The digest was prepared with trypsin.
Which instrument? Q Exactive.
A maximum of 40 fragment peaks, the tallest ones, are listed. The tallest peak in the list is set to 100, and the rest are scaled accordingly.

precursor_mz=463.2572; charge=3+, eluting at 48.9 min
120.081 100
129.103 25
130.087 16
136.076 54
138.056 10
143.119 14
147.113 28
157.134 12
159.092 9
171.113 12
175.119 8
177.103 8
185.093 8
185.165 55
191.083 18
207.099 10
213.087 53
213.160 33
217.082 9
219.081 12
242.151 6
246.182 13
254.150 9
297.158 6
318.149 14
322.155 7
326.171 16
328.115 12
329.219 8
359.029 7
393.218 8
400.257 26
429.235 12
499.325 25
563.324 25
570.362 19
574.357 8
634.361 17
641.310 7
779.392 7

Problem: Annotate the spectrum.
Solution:
147.113	y1
246.182	y2
393.218	y3
563.324	y5
634.361	y6
213.160	b2
429.235	b4
641.310	b6
129.103	y1-H2O
130.087	y1-NH3
329.219	y3-CH4SO
400.257	y4-CH4SO
499.325	y5-CH4SO
570.362	y6-CH4SO
185.165	a2
242.151	internal-AVA
318.149	internal-VAM[Oxidation]
326.171	internal-PDL
328.115	internal-DPD

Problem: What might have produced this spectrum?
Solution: VLTDPDLAVAM[Oxidation]VK
Chance of being right: 0.99

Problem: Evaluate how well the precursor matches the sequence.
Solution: The calculated value is m/z 463.2549, and the resulting error is +5.0 ppm.